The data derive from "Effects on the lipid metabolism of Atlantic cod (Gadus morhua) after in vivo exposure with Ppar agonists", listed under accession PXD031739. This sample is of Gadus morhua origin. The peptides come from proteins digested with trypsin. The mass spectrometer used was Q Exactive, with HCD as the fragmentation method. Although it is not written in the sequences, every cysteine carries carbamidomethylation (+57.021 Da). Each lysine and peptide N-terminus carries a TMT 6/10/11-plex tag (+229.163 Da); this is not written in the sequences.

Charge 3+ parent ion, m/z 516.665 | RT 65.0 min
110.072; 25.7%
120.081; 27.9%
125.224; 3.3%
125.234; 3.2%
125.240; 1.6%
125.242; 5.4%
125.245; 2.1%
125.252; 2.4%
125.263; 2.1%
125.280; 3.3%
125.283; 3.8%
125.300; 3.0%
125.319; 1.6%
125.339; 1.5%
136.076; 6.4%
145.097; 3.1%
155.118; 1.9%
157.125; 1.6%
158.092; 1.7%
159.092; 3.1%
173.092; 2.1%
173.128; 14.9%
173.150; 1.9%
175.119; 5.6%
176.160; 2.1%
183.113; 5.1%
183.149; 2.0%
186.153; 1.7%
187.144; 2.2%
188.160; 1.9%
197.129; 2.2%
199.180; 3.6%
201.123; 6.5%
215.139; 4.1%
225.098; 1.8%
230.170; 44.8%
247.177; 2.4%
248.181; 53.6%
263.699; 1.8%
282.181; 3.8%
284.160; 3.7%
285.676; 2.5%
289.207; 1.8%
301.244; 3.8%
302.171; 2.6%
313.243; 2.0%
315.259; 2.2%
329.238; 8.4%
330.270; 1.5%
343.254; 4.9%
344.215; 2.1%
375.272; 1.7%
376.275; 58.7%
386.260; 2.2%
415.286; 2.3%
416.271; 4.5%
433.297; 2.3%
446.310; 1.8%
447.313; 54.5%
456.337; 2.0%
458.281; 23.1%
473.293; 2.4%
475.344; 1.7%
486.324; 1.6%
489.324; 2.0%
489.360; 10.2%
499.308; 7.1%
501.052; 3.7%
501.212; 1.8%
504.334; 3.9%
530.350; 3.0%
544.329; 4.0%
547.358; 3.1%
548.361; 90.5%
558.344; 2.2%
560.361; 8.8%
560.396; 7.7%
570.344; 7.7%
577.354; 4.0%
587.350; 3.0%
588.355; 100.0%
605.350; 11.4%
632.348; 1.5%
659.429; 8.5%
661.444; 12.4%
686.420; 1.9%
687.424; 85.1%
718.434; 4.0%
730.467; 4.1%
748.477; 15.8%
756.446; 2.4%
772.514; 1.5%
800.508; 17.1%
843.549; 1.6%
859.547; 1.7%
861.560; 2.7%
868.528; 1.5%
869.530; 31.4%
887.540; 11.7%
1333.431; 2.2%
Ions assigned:
m/z 376.28: y1 +K
m/z 447.31: y2 +A
m/z 548.36: y3 +T
m/z 661.44: y4 +I
m/z 748.48: y5 +S
m/z 861.56: y6 +L
m/z 329.24: b1 +V
m/z 416.27: b2 +S
m/z 588.36: b4 +TA
m/z 687.42: b5 +V
m/z 800.51: b6 +L
m/z 887.54: b7 +S
m/z 530.35: y3-H2O
m/z 730.47: y5-H2O
m/z 843.55: y6-H2O
m/z 558.34: y9-NH3^2+
m/z 499.31: b3-H2O
m/z 570.34: b4-H2O
m/z 869.53: b7-H2O
m/z 301.24: a1
m/z 489.32: a3
m/z 560.36: a4
m/z 659.43: a5
m/z 772.51: a6
m/z 859.55: a7
m/z 145.10: int TA-CO
m/z 173.09: int TA
m/z 173.13: int LS-CO
m/z 183.11: int LS-H2O
m/z 187.14: int IT-CO
m/z 197.13: int IT-H2O
m/z 201.12: int LS
m/z 215.14: int IT
m/z 284.16: int SIT-H2O
m/z 302.17: int SIT
m/z 230.17: tag ion
Possible sequences:
* VSTAVLSITAK | confident, 99%
Chemical formula: C64[13C]8H128N14[15N]2O20
Theoretical neutral mass: 1546.9700 Da
Matched intensity: 67%
Bonds covered: 9 of 10
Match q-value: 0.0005
Precursor neutral mass: 1546.973 Da
Order taken from the database: T3-A4